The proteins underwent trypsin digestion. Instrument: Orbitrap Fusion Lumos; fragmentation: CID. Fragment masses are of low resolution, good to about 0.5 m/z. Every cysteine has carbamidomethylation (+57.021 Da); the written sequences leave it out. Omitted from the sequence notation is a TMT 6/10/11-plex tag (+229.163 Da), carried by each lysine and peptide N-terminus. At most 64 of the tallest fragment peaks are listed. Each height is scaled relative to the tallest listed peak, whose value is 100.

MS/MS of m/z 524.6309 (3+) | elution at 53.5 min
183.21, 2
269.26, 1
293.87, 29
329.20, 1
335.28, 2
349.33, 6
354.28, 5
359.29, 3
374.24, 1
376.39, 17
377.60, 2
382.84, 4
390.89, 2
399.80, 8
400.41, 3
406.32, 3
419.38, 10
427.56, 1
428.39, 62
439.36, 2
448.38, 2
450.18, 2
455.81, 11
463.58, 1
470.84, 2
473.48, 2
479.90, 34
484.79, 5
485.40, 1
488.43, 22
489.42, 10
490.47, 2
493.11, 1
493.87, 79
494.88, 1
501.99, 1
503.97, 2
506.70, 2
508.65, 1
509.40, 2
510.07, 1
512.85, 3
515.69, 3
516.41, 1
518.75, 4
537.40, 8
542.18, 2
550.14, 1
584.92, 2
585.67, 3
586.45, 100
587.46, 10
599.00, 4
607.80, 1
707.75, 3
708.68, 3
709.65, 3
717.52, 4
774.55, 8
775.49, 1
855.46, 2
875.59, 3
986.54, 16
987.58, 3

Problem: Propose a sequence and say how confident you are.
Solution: GLHCTGMPIK
ID confidence: high

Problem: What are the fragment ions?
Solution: 293.87 = y3++, 349.33 = b4++, 376.39 = y1, 399.80 = b5++, 400.41 = b2, 419.38 = b6-H2O++, 428.39 = b6++, 484.79 = b7-H2O++, 489.42 = y2, 490.47 = y2 isotope, 493.87 = b7++, 537.40 = b3, 586.45 = y3, 587.46 = y3 isotope, 599.00 = b9++, 717.52 = y4, 774.55 = y5, 775.49 = y5 isotope, 855.46 = b6, 875.59 = y6, 986.54 = b7, 987.58 = b7 isotope

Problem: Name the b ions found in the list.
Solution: b2, b3, b4, b5, b6, b7 and b9.

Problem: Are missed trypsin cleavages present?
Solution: The peptide contains none.